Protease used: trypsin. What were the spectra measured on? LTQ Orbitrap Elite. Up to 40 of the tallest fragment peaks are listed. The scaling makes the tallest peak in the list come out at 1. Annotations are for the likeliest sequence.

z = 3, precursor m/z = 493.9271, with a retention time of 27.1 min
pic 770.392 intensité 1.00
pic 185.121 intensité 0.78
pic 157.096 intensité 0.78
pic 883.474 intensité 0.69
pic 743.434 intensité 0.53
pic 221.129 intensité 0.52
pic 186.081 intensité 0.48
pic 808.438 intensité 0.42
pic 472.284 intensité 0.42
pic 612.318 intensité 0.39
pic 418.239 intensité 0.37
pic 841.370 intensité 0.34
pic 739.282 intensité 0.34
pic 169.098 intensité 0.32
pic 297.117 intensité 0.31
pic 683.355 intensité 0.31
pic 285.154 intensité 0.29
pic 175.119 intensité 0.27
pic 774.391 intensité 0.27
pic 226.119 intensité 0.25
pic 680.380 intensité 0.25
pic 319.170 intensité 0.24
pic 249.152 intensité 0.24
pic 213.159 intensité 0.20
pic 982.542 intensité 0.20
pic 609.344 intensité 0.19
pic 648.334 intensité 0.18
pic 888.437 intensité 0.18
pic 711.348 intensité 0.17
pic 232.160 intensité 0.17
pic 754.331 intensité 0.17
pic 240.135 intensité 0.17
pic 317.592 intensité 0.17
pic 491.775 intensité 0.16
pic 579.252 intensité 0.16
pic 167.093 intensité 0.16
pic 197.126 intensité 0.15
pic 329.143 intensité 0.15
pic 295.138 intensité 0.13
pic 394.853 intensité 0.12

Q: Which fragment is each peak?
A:
- y1 +R, 175.119
- y3 +SG, 319.170
- y4 +V, 418.239
- y5 +H(cam), 612.318
- y6 +A, 683.355
- y7 +S, 770.392
- y8 +L, 883.474
- y9 +V, 982.542
- y9++, 491.775
- y12++ +QGQ, 648.334
- b3-H2O, 295.138
- a2, 157.096
- a3, 285.154

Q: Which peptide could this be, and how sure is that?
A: SPQGQVLSAH(cam)VSGR [90%]

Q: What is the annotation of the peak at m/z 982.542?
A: Peak m/z 982.542 -> y9: the last 9 residues (VLSAHVSGR), charge 1+.